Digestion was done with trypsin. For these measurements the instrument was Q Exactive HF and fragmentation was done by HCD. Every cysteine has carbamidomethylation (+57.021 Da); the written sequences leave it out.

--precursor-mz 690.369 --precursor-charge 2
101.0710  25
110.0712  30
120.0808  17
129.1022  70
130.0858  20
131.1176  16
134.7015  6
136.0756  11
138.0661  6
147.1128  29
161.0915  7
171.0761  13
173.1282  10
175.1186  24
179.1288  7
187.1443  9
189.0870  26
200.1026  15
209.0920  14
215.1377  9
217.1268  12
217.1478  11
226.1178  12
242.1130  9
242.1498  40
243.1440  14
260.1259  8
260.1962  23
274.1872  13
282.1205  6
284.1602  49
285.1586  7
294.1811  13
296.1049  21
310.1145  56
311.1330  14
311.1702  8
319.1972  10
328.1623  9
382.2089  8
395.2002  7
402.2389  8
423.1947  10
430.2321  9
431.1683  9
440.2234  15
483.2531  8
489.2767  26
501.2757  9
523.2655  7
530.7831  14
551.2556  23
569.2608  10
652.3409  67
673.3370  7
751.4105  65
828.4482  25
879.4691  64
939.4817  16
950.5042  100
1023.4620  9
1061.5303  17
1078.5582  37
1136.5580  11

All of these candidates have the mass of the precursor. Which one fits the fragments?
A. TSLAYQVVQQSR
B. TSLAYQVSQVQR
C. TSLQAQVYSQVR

C

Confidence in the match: 99%
Fragment annotation: 175.1186 is y1, 274.1872 is y2, 489.2767 is y4, 652.3409 is y5, 751.4105 is y6, 879.4691 is y7, 950.5042 is y8, 1078.5582 is y9, 189.0870 is b2, 430.2321 is b4, 1061.5303 is y9-NH3, 530.7831 is y9-H2O^2, 171.0761 is b2-H2O, 284.1602 is b3-H2O, 483.2531 is b5-H2O, 161.0915 is a2, 200.1026 is int(QA), 242.1498 is int(LQ), 328.1623 is int(QAQ), 101.0710 is immonium Q, 136.0756 is immonium Y